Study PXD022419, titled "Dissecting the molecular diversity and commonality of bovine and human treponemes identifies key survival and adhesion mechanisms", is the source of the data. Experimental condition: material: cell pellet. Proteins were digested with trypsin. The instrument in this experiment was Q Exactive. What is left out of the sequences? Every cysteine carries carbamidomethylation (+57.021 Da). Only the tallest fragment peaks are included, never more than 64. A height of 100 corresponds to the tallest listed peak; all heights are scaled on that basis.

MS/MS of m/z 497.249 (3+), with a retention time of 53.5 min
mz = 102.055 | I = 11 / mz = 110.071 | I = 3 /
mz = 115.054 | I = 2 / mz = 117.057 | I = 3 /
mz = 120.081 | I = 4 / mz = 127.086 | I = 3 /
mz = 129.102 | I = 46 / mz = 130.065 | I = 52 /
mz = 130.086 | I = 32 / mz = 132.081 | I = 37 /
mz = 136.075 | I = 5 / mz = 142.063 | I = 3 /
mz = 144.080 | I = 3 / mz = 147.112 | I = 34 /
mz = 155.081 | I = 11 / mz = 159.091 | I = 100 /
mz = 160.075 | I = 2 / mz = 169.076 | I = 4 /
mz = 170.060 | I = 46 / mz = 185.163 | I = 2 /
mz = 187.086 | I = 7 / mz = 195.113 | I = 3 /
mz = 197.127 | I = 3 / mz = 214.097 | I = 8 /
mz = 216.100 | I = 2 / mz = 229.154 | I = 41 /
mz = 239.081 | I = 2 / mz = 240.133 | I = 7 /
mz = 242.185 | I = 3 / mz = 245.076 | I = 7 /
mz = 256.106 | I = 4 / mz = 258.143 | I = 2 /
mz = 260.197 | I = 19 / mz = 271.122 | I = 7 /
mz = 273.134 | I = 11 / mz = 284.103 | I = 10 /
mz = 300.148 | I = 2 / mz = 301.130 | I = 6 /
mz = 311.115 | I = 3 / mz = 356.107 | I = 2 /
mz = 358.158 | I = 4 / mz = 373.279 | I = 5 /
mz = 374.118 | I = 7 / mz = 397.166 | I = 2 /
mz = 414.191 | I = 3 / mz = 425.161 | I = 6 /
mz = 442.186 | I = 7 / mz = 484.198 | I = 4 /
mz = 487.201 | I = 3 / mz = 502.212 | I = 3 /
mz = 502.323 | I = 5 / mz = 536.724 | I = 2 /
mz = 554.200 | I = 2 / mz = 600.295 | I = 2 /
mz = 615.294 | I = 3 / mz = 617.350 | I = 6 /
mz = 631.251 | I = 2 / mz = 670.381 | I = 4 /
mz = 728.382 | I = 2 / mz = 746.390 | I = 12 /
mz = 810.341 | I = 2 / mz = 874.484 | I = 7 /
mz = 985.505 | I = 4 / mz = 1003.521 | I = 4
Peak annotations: imm(E) (102.055); y1-H2O+ (129.102); y1-NH3+ (130.086); y1+ (147.112); imm(W) (159.091); internal EK-H2O (240.133); y2-H2O+ (242.185); internal ED (245.076); internal EK (258.143); y2+ (260.197); a2+ (273.134); b2-NH3+ (284.103); b2+ (301.130); internal EDE-H2O (356.107); internal DEI (358.158); y3+ (373.279); internal EDE (374.118); b3+ (487.201); internal EKED (502.212); y4+ (502.323); y5+ (617.350); y6-H2O+ (728.382); y6+ (746.390); y7+ (874.484); y8-H2O+ (985.505); y8+ (1003.521)
Suggested sequence: WNWEKEDEILK
Probability: 99%
Backbone bonds with an ion: 9 of 10 | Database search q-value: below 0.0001 | From protein: Lipoprotein (HMPREF9195_00249, A0AA87NRG9) | Neutral mass: 1488.725 Da | Residues whose order the peaks leave open: W1-N2